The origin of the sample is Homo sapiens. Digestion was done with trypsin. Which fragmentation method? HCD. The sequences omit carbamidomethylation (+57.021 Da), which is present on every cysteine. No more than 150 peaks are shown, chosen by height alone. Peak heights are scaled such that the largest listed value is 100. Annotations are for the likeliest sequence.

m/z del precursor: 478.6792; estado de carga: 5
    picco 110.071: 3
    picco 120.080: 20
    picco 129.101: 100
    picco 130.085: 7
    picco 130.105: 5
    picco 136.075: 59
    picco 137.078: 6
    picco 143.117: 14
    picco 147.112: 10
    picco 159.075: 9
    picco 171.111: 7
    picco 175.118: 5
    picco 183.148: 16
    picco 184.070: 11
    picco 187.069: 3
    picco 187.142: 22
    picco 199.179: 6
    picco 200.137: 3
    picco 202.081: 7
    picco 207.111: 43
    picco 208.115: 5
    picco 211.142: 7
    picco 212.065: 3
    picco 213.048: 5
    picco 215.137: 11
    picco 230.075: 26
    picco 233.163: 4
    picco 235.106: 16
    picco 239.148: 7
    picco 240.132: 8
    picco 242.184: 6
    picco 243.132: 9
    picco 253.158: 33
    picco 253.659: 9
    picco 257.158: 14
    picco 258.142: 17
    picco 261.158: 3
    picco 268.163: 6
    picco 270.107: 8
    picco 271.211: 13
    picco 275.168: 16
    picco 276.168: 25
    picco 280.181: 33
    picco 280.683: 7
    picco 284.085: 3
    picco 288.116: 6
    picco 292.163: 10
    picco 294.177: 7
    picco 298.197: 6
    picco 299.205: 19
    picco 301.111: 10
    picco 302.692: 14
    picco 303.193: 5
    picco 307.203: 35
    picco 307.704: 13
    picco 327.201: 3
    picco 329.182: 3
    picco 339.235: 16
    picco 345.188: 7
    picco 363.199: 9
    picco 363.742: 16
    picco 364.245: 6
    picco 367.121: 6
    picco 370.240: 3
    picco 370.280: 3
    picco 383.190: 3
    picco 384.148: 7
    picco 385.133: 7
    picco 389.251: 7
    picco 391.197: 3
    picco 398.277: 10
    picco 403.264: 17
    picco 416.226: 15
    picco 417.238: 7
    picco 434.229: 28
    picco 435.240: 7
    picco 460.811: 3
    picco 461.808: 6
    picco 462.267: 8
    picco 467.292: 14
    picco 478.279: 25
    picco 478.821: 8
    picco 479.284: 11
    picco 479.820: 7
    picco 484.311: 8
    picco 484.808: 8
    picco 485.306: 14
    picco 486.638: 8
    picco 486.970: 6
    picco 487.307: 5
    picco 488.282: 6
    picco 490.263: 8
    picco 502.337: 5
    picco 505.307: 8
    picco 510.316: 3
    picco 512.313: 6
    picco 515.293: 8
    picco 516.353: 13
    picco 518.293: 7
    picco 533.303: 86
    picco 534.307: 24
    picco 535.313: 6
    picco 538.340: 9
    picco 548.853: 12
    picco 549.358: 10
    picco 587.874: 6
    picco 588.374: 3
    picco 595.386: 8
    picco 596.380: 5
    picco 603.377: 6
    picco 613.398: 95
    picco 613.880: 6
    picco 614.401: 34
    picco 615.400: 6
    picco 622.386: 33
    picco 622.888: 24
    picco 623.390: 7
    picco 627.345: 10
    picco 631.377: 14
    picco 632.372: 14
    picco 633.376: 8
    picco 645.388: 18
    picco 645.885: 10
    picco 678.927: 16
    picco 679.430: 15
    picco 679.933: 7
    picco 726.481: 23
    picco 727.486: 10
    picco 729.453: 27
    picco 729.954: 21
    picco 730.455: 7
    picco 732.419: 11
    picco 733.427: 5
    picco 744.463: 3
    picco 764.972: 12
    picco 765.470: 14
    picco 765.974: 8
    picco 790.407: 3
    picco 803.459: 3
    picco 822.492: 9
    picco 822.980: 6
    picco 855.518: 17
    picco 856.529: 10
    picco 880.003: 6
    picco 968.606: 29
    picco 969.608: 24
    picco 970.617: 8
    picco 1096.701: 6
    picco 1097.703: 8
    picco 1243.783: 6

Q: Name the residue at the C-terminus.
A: Lysine, i.e. K.

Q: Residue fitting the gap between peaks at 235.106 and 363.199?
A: A difference of 128.093 is observed; it matches lysine (K), residue mass 128.095.

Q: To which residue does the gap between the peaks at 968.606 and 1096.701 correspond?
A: Subtraction gives 128.095, which matches the residue mass of lysine (K) (128.095).

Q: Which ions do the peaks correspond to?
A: 147.112 is y1 +K, 275.168 is y2 +Q, 403.264 is y3 +K, 613.398 is y5 +PL, 307.203 is y5^2+, 726.481 is y6 +L, 363.742 is y6^2+, 855.518 is y7 +E, 968.606 is y8 +L, 484.808 is y8^2+, 1096.701 is y9 +K, 548.853 is y9^2+, 622.386 is y10^2+ +F, 678.927 is y11^2+ +I, 729.453 is y12^2+ +T, 486.638 is y12^3+, 764.972 is y13^2+ +A, 510.316 is y13^3+, 822.492 is y14^2+ +D, 235.106 is b2 +AY, 363.199 is b3 +K, 533.303 is b5 +AV, 632.372 is b6 +V, 129.101 is y1-H2O, 130.085 is y1-NH3, 257.158 is y2-H2O, 258.142 is y2-NH3, 613.880 is y10-NH3^2+, 345.188 is b3-H2O, 416.226 is b4-H2O, 515.293 is b5-H2O, 207.111 is a2, 505.307 is a5, 143.117 is AV-CO internal, 159.075 is DA-CO internal, 171.111 is AV internal, 183.148 is LP-CO internal, 187.069 is DA internal, 187.142 is TI-CO internal, 200.137 is KA internal, 202.081 is ND-CO internal, 211.142 is LP internal, 215.137 is TI internal, 230.075 is ND internal, 233.163 is IF-CO internal, 242.184 is KL internal, 243.132 is LE internal, 261.158 is IF internal, 270.107 is DAT-H2O internal, 276.168 is FK internal, 288.116 is DAT internal, 292.163 is YK internal, 299.205 is KAV internal, 301.111 is NDA internal, 339.235 is PLK internal, 370.240 is LKQ internal, 389.251 is IFK internal, 462.267 is YKAV internal, 467.292 is PLKQ internal, 484.311 is KLEL internal, 502.337 is IFKL internal, 518.293 is FKLE internal, 120.080 is F immonium, 136.075 is Y immonium, 130.105 is y1-H2O 13C, 137.078 is Y immonium 13C, 208.115 is a2 13C, 307.704 is y5^2+ 13C, 364.245 is y6^2+ 13C, 486.970 is y12^3+ 13C, 487.307 is y12^3+ 13C2, 534.307 is b5 13C, 535.313 is b5 13C2, 549.358 is y9^2+ 13C, 614.401 is y5 13C, 615.400 is y5 13C2, 622.888 is y10^2+ 13C, 623.390 is y10^2+ 13C2, 633.376 is b6 13C, 679.430 is y11^2+ 13C, 679.933 is y11^2+ 13C2, 727.486 is y6 13C, 729.954 is y12^2+ 13C, 730.455 is y12^2+ 13C2, 765.470 is y13^2+ 13C, 765.974 is y13^2+ 13C2, 856.529 is y7 13C, 969.608 is y8 13C, 970.617 is y8 13C2

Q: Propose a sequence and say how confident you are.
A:
- AYKAVVNDATIFKLELPLKQK: very strong, 99%

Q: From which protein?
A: Cullin-5 (CUL5, Q93034), residues 372 to 392.

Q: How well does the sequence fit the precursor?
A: -7.7 ppm, based on a calculated m/z of 478.6829.

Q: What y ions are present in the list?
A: y1, y2, y3, y5, y6, y7, y8, y9, y10, y11, y12, y13 and y14.